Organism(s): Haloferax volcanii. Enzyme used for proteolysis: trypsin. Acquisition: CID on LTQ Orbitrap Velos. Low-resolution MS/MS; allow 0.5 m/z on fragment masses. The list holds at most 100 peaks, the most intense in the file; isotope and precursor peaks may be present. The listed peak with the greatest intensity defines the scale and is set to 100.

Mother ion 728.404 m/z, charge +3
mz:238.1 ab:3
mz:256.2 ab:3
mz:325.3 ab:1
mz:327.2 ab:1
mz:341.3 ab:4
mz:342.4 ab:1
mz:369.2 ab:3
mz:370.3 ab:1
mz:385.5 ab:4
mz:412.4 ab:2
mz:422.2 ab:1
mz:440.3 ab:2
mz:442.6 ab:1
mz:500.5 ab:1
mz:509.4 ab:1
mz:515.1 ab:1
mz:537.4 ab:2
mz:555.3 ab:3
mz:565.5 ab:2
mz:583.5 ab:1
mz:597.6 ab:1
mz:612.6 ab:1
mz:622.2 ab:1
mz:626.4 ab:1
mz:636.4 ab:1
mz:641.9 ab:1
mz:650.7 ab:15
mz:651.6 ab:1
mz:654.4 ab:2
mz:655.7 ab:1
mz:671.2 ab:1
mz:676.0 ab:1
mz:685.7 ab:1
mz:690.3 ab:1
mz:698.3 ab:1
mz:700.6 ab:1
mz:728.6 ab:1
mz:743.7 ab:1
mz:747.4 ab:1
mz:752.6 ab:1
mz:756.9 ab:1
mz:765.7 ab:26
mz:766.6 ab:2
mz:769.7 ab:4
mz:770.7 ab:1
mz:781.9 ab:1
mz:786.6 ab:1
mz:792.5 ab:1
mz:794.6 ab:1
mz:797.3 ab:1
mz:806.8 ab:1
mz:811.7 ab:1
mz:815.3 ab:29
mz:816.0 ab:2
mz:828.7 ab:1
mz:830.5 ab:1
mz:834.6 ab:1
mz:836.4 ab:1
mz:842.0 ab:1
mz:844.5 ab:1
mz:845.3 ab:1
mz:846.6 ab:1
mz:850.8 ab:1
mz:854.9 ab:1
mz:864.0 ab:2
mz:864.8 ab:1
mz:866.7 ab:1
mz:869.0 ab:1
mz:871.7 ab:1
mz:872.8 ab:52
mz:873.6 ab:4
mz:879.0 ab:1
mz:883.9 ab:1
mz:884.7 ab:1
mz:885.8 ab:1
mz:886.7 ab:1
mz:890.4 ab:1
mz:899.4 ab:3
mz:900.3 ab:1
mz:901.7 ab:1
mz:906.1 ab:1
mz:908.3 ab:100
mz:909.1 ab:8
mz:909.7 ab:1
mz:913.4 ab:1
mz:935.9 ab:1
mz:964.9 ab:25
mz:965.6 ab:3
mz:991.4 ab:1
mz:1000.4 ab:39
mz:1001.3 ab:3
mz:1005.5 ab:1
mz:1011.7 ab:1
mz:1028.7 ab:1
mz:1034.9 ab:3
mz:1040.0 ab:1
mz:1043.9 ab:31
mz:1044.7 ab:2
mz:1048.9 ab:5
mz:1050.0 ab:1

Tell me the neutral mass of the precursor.
Result 2182.190 Da; calc: (m/z − 1.00728) × 3.

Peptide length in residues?
Number of residues: 21.

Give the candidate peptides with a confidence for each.
1. PSAIADVTEGLTGSDLRLVLR [firm]

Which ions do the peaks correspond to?
y6 = 769.7; y6^2+ = 385.5; y10^2+ = 565.5; y14^2+ = 765.7; y15^2+ = 815.3; y16^2+ = 872.8; y17^2+ = 908.3; y18^2+ = 964.9; y19^2+ = 1000.4; y20^2+ = 1043.9; b3 = 256.2; b4 = 369.2; b5 = 440.3; b6 = 555.3; b3-H2O = 238.1; a4 = 341.3; y12^2+ or b14^2+ = 650.7; b4 M+1 = 370.3; y6 M+1 = 770.7